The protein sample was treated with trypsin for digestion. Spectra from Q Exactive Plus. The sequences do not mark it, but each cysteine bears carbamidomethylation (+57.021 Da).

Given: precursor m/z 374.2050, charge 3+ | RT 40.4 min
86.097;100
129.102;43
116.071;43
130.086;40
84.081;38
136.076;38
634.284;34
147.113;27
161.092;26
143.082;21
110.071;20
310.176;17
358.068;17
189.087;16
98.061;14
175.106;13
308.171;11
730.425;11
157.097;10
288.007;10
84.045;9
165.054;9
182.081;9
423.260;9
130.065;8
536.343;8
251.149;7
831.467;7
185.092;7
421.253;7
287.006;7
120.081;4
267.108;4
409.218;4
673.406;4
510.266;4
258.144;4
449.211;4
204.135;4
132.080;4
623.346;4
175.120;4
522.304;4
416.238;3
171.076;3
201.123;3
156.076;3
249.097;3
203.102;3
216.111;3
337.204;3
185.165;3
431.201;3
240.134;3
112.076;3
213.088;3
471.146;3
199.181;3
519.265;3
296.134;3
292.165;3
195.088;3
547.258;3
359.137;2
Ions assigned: 84.081 (immonium K-NH3), 86.097 (immonium L/I), 110.071 (immonium H), 129.102 (y1-H2O+), 130.086 (y1-NH3+), 136.076 (immonium Y), 147.113 (y1+), 161.092 (a2+), 171.076 (b2-H2O+), 175.106 (TT-CO internal), 185.092 (TT-H2O internal), 189.087 (b2+), 195.088 (GH internal), 203.102 (TT internal), 251.149 (HI internal), 292.165 (y2-H2O+), 296.134 (TGH internal), 308.171 (GHI internal), 310.176 (y2+), 337.204 (y5++), 409.218 (TGHI internal), 416.238 (y7++), 421.253 (GHII internal), 423.260 (y3+), 536.343 (y4+), 673.406 (y5+), 730.425 (y6+), 831.467 (y7+)
Best hit: STTTGHIIYK, possible; STTTGHLIYK, possible